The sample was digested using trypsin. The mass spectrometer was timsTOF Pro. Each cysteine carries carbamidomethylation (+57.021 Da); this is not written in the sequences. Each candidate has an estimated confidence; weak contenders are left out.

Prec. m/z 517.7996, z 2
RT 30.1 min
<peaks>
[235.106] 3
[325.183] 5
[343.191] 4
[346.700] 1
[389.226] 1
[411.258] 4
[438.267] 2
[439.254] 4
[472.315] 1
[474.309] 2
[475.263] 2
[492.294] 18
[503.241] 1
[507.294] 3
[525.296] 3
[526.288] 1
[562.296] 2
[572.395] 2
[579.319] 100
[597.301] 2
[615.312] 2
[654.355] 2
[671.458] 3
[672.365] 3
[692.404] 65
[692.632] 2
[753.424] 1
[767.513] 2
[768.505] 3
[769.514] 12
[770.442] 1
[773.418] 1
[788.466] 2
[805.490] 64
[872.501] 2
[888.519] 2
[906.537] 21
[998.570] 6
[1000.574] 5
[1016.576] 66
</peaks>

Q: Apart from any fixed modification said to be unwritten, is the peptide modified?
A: No modification to report.

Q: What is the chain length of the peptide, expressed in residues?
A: The peptide is 9 residues long.

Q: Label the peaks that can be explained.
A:
492.29 → y4
579.32 → y5
692.40 → y6
346.70 → y6^2+
805.49 → y7
906.54 → y8
343.19 → b3
475.26 → y4-17
562.30 → y5-17
788.47 → y7-17
888.52 → y8-18
325.18 → b3-18
438.27 → b4-18
439.25 → b4-17
525.30 → b5-18
526.29 → b5-17
672.37 → b6-18
235.11 → internal SF

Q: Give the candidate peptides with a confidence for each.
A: QTLISFVAR 99%